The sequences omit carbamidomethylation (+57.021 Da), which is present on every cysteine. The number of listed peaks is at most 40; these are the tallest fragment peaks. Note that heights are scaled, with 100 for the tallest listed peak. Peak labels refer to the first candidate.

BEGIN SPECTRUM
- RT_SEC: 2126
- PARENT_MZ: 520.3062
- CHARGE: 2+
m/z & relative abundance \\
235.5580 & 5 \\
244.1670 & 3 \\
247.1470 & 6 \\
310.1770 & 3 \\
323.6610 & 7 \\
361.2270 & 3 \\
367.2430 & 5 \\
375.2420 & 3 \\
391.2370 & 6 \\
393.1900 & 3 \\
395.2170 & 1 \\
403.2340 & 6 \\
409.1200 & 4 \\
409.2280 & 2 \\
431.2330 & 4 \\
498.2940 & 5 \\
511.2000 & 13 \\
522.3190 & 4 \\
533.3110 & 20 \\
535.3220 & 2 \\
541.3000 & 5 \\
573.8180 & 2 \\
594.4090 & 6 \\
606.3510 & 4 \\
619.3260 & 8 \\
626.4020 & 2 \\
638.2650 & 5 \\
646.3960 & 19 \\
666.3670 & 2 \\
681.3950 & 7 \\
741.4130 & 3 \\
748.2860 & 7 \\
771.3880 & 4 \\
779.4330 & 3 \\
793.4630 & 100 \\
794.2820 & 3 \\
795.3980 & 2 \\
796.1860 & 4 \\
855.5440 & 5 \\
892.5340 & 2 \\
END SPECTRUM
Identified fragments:
244.17 → y2
247.15 → b2
391.24 → y3
403.23 → int. FLAA
533.31 → y5
646.40 → y6
793.46 → y7
892.53 → y8
Putative peptide: FVFLAAFPK (prob. 99%)
Molecular formula: C55H78N10O10; Calculated mass: 1038.5902 Da; Precursor mass error: +7.3 ppm; Intensity explained: 54%; Bonds covered: 6 of 8; Observed mass: 1038.598 Da

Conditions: Source species: Phytophthora nicotianae. Conditions of this sample: material: zoospore flagella membrane fraction; time: zoospore stage; medium: V8 liquid medium, then 2% water agar for 7 days, zoospores released in water; extract: membrane-enriched (Mem-PER), SDS-PAGE gel band in-gel tryptic digest. The protease here was trypsin. Data were collected on timsTOF Pro.